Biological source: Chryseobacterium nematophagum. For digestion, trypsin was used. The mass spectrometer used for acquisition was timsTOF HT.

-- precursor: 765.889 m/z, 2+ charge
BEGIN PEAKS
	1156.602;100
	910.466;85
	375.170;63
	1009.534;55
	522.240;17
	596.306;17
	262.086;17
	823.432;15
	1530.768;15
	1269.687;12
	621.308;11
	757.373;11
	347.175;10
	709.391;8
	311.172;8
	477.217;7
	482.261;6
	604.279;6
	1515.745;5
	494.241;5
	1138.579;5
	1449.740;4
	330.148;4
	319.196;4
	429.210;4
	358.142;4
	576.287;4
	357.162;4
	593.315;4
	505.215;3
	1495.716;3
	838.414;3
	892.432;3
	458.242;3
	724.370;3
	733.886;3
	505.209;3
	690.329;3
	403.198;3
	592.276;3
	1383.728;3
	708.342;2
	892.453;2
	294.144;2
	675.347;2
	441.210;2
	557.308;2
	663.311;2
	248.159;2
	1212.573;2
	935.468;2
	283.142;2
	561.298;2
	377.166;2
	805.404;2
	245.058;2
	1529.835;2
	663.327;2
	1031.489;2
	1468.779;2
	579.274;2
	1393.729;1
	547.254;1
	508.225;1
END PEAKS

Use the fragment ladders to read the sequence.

With m/z 765.889 and charge 2+, the precursor has a neutral mass of 1529.763 Da.

In the y series, reading runs from the C-terminus and begins at water plus a proton (19.018):
y2 248.159: +229.141 = a gap that may be K + T (this step gives no order)
y3 319.196: +71.037 = A
y4 482.261: +163.065 = Y
y5 596.306: +114.045 = N
y6 709.391: +113.085 = L/I
y7 823.432: +114.041 = N
y8 910.466: +87.034 = S
y9 1009.534: +99.068 = V
y10 1156.602: +147.068 = F
y11 1269.687: +113.085 = L/I
y12 1383.728: +114.041 = N
From the final y ion to the whole peptide (MH+): 147.04 = M(+15.99)

For the b series, read from the N-terminus and start from a proton (1.007):
b2 262.086: +261.079 = a gap that may be C(+57.02) + T, or M(+15.99) + N (this step gives no order)
b3 375.170: +113.084 = L/I
b4 522.240: +147.070 = F
b5 621.308: +99.068 = V
b6 708.342: +87.034 = S
b8 935.468: +227.126 = a gap that may be A + R, or L/I + N, or Q + V (this step gives no order)
b10 1212.573: +277.105 = a gap that may be N + Y (this step gives no order)
From the final b ion to the full peptide (MH+, water subtracted): 300.19 = an unassigned stretch

Reading, N- to C-terminus: M(+15.99)NLFVSNLNYA<229.141> (unresolved stretches are given as masses). Each L may be isoleucine.

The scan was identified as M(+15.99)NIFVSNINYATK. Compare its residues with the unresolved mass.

229.141: TK, 229.143 by calculation
The whole peptide comes to 1529.755 Da, against 1529.763 measured.

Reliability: 99%
Ion assignments:
  1156.602 y10
  910.466 y8
  375.170 b3
  1009.534 y9
  522.240 b4
  596.306 y5
  262.086 b2
  823.432 y7
  1530.768 parent
  1269.687 y11
  621.308 b5
  757.373 parent-NH3^2
  347.175 a3
  709.391 y6
  311.172 b3-CH4SO
  482.261 y4
  604.279 b5-NH3
  494.241 a4
  319.196 y3
  429.210 int(SNIN)
  358.142 b3-NH3
  357.162 b3-H2O
  593.315 a5
  458.242 b4-CH4SO
  733.886 parent-CH4SO^2
  505.209 b4-NH3
  690.329 b6-H2O
  1383.728 y12
  708.342 b6
  892.453 y8-H2O
  557.308 b5-CH4SO
  248.159 y2
  1212.573 b10
  935.468 b8
  245.058 b2-NH3
  579.274 y5-NH3